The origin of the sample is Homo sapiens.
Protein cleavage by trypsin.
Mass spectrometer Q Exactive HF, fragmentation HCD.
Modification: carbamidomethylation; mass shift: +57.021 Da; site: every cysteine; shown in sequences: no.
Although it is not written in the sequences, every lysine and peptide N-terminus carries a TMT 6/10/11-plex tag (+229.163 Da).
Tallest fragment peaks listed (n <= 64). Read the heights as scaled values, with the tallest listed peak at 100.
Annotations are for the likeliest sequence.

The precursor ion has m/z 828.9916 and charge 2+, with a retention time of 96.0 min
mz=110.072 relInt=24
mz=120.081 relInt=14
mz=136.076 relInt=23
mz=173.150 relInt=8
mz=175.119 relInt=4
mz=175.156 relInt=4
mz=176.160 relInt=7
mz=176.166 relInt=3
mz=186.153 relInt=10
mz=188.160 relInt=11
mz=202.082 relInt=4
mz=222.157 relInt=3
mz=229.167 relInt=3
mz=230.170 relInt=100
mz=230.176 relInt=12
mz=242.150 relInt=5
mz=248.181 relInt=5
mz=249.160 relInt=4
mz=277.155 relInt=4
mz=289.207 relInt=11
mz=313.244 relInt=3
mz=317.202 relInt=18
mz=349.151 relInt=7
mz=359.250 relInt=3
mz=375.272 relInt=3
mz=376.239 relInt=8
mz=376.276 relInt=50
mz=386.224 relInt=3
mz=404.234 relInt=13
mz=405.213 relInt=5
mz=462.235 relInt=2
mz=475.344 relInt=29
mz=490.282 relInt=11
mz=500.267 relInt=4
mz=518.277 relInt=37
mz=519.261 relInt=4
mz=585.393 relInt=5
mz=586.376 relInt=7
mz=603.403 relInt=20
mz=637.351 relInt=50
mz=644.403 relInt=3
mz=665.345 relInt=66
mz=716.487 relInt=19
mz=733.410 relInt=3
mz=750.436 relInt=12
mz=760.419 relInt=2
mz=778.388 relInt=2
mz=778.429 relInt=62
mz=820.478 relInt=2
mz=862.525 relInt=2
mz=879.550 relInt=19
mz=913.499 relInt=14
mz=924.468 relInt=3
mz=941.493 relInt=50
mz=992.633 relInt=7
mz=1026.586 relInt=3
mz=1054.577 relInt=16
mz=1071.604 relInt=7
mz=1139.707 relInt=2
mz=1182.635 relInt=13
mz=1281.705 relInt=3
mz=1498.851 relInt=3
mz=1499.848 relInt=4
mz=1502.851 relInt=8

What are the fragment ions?
ion	m/z
y1+	376.276
y2+	475.344
y3+	603.403
y4+	716.487
y5+	879.550
y6+	992.633
y7+	1139.707
b1+	317.202
b2+	404.234
b3+	518.277
b4+	665.345
b5+	778.429
b6+	941.493
b7+	1054.577
b8+	1182.635
b9+	1281.705
y1-NH3+	359.250
y3-H2O+	585.393
y3-NH3+	586.376
y5-NH3+	862.525
b2-H2O+	386.224
b3-H2O+	500.267
b5-H2O+	760.419
b6-NH3+	924.468
a1+	289.207
a2+	376.239
a3+	490.282
a4+	637.351
a5+	750.436
a6+	913.499
a7+	1026.586
precursor-NH3++	820.478
int SN	202.082
int LQ	242.150
int LY-CO	249.160
int LY	277.155
int SNF	349.151
int YLQ	405.213
int SNFL	462.235
imm. F	120.081
imm. Y	136.076
whole tag	230.170

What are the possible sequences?
SSNFLYLQVK
Estimated confidence: near certain, 99%

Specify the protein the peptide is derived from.
Protein HTATIP2 (HTATIP2, Q9BUP3), residues 138 to 147.

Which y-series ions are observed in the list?
y1, y2, y3, y4, y5, y6 and y7.

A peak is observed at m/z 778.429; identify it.
mz=778.429; ion=b5+; description=the first 5 residues (SSNFL), charge 1+

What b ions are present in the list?
b1, b2, b3, b4, b5, b6, b7, b8 and b9.